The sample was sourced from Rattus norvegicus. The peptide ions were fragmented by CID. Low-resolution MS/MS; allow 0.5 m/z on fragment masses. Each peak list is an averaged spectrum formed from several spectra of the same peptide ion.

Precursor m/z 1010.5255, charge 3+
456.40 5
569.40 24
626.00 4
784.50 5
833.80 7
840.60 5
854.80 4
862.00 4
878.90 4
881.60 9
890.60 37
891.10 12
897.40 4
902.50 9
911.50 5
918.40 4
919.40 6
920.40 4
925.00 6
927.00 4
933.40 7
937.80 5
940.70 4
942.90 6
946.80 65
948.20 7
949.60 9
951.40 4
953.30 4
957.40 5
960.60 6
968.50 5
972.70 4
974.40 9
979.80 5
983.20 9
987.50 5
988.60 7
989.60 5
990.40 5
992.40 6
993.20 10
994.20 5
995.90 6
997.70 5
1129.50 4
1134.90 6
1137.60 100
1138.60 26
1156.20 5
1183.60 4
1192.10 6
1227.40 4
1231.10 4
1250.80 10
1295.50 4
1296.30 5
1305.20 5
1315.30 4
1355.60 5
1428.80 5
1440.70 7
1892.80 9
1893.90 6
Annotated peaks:
- 456.40: y4
- 1137.60: y10
- 569.40: y10 2+
- 1250.80: y11
- 626.00: y11 2+
- 784.50: b14 2+
- 890.60: b16 2+
- 1892.80: b17
- 946.80: b17 2+
- 881.60: b16-H2O 2+
- 1138.60: y10 M+1
- 1893.90: b17 M+1
Match: HDLIAGIDEFLDEVIVLPPGEWDPAIR
Est. probability: 60%
Other candidates: anything else, probability 40%